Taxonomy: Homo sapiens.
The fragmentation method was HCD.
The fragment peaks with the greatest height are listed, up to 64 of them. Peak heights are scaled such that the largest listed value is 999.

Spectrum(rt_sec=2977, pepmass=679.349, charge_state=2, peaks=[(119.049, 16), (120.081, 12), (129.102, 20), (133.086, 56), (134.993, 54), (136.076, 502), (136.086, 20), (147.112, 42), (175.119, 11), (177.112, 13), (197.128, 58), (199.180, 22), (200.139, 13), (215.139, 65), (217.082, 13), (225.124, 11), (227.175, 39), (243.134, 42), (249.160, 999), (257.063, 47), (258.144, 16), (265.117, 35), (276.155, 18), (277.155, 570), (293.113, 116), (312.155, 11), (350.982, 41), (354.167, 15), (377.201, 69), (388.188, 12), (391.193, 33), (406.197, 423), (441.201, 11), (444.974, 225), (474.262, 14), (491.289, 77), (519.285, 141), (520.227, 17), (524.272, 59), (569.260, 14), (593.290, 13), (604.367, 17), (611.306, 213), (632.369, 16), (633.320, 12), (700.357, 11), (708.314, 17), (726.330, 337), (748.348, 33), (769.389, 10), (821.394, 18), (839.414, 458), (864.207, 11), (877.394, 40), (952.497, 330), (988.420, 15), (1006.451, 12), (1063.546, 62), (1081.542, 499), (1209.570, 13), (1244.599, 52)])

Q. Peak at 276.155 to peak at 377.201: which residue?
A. The match is threonine (T): gap 101.046, residue mass 101.048.

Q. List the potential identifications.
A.
* LYEILDSFTEK - 0.99

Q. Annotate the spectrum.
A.
120.081,imm F
129.102,y1-H2O
136.076,imm Y
147.112,y1
199.180,internal-IL-CO
215.139,internal-EI-CO
225.124,internal-EI-H2O
227.175,internal-IL
243.134,internal-EI
249.160,a2
258.144,y2-H2O
265.117,internal-YE-CO
276.155,y2
277.155,b2
293.113,internal-YE
377.201,y3
388.188,b3-H2O
406.197,b3
491.289,a4
519.285,b4
524.272,y4
593.290,y5-H2O
604.367,a5
611.306,y5
632.369,b5
708.314,y6-H2O
726.330,y6
839.414,y7
952.497,y8
1081.542,y9
1244.599,y10